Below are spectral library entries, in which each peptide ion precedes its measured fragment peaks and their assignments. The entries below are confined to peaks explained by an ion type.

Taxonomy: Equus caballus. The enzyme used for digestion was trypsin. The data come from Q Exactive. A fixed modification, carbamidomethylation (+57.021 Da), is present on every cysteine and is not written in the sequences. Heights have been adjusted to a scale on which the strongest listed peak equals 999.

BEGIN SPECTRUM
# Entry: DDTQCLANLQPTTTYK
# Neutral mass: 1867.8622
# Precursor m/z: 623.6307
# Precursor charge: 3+
#Product m/z	Int.	label
101.0716	426	imm(Q)
129.1026	217	y1-H2O
130.0865	140	y1-NH3
133.0433	107	imm(C(cam))
136.0759	231	imm(Y)
147.1131	259	y1
171.1129	85	internal-PT-CO
175.1079	35	internal-TT-CO
181.0974	109	internal-PT-H2O
185.0924	97	internal-TT-H2O
185.1285	38	internal-LA
186.0876	193	internal-AN
199.1080	141	internal-PT
200.1396	156	internal-NL-CO
203.0665	214	a2
203.1029	43	internal-TT
212.1031	63	internal-TQ-H2O
217.0820	35	internal-DT
228.1348	83	internal-NL
230.1138	191	internal-TQ
231.0614	283	b2
242.1498	88	internal-LQ
246.1273	248	internal-CL-CO
274.1224	135	internal-CL
282.1453	209	internal-PTT-H2O
289.0964	76	internal-QC
292.1660	48	y2-H2O
299.1719	148	internal-LAN
300.1555	86	internal-PTT
310.1765	273	y2
314.0986	130	b3-H2O
332.1096	96	b3
345.1594	86	internal-CLA
355.6898	82	y6++
390.1442	70	internal-TQC
401.2038	130	internal-PTTT
411.2247	214	y3
442.1562	110	b4-H2O
459.2062	49	internal-CLAN
460.1657	73	b4
503.2292	34	internal-TQCL
512.2723	209	y4
564.2678	46	internal-PTTTY
602.1892	56	b5-H2O
613.3201	130	y5
620.1988	158	b5
692.3649	84	y6-H2O
710.3726	999	y6
715.2713	52	b6-H2O
733.2846	71	b6
786.3094	44	b7-H2O
804.3235	51	b7
820.4197	76	y7-H2O
821.4055	196	y7-NH3
838.4289	34	y7
918.3636	32	b8
END SPECTRUM
Posterior probability: 99%

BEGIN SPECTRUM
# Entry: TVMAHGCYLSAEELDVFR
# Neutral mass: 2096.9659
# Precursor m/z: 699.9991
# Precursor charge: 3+
#Product m/z	Int.	label
102.0555	488	imm(E)
110.0717	677	imm(H)
120.0812	481	imm(F)
131.0817	201	internal-SA-CO
136.0759	790	imm(Y)
158.0925	113	y1-NH3
159.0767	324	internal-SA
173.0922	68	internal-AE-CO
173.1287	999	a2
175.1192	844	y1
195.0882	98	internal-HG
201.0870	146	internal-AE
201.1237	490	b2
259.0927	121	internal-EE
305.1607	123	y2-NH3
322.1882	165	y2
340.1460	68	internal-MAH
421.2558	581	y3
536.2839	393	y4
649.3669	442	y5
757.3120	253	b7
778.4104	449	y6
892.3816	116	a8
907.4524	383	y7
920.3770	225	b8
978.4880	179	y8
1065.5193	412	y9
END SPECTRUM
Posterior probability: 99%

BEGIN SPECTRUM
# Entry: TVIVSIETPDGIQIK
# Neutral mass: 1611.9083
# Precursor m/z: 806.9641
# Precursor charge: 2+
#Product m/z	Int.	label
101.0716	161	imm(Q)
129.1026	118	y1-H2O
130.0865	54	y1-NH3
143.1181	78	internal-GI-CO
147.1133	93	y1
171.1128	55	internal-GI
173.1288	710	a2
185.1653	156	internal-VI-CO
201.1239	999	b2
213.0872	65	internal-PD
213.1603	131	internal-VI
242.1504	28	internal-IQ
260.1965	50	y2
270.1087	66	internal-PDG
282.1817	119	internal-IVS-H2O
299.1718	66	internal-GIQ
300.1924	50	internal-IVS
314.2080	328	b3
370.2452	73	y3-H2O
371.2293	79	y3-NH3
383.1924	69	internal-PDGI
388.2561	92	y3
413.2770	29	b4
511.2523	94	internal-PDGIQ
558.3621	188	y5
770.4428	273	y7
871.4888	125	y8
982.5182	47	y9-H2O
1000.5312	146	y9
1200.6495	130	y11
1299.7136	54	y12
END SPECTRUM
Posterior probability: 99%

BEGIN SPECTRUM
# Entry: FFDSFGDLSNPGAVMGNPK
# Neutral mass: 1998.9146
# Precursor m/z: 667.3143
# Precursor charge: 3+
#Product m/z	Int.	label
104.0535	19	imm(M)
120.0812	999	imm(F)
127.0870	30	internal-PG-CO
129.1026	98	y1-H2O
130.0866	19	y1-NH3
147.1130	52	y1
155.0817	110	internal-PG
173.0561	14	internal-GD
183.1131	21	internal-LS-H2O
184.0720	11	internal-SN-H2O
201.1236	29	internal-LS
202.0826	20	internal-SN
203.0667	20	internal-DS
205.0976	16	internal-FG
207.1131	37	internal-SF-CO
212.1034	20	internal-NP
217.0975	20	internal-SF-H2O
226.1188	111	internal-PGA
226.1554	48	y2-H2O
228.1346	21	internal-GAV
231.1161	12	internal-VM
235.1080	38	internal-SF
244.1659	242	y2
263.1024	25	internal-FD
267.1495	227	a2
288.1371	11	internal-VMG
295.1447	57	b2
303.1125	27	internal-MGN
320.1243	64	internal-FGD
325.1873	45	internal-PGAV
332.1245	54	internal-FDS-H2O
341.1825	33	y3-NH3
350.1346	25	internal-FDS
358.2087	33	y3
398.2032	28	y4-NH3
407.1565	36	internal-DSFG
410.1709	46	b3
415.2303	90	y4
435.7294	72	y9++
456.2289	18	internal-PGAVM
479.1917	27	b4-H2O
497.2034	22	b4
513.2495	11	internal-PGAVMG
529.2457	17	y5-NH3
546.2715	161	y5
645.3401	86	y6
716.3767	66	y7
773.3979	104	y8
816.3190	26	b7
853.4274	14	y9-NH3
870.4509	173	y9
END SPECTRUM
Posterior probability: 99%

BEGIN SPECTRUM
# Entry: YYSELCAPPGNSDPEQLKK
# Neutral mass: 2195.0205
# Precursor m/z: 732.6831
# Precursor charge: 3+
#Product m/z	Int.	label
101.0716	30	imm(Q)
101.1080	12	imm(K)
102.0555	37	imm(E)
129.1027	663	y1-H2O
130.0865	27	y1-NH3
133.0435	98	imm(C(cam))
136.0761	999	imm(Y)
147.1131	81	y1
252.1350	19	internal-PPG
275.2083	50	y2
299.1396	348	a2
327.1341	84	b2
330.1665	45	internal-SEL
355.1617	62	internal-PEQ
362.1356	29	internal-YSE-H2O
371.7271	32	y6++
380.1466	24	internal-YSE
396.1552	24	b3-H2O
414.1663	24	b3
468.2465	30	internal-PEQL
471.1848	48	internal-PGNSD
516.3525	29	y4
568.2376	134	internal-PPGNSD
596.3410	33	internal-PEQLK
606.8167	61	y11++
646.8302	21	y12-NH3++
655.3424	212	y12++
742.4465	220	y6
1115.5659	34	y10
1212.6262	94	y11
1292.6610	21	y12-NH3
1309.6813	104	y12
END SPECTRUM
Posterior probability: 99%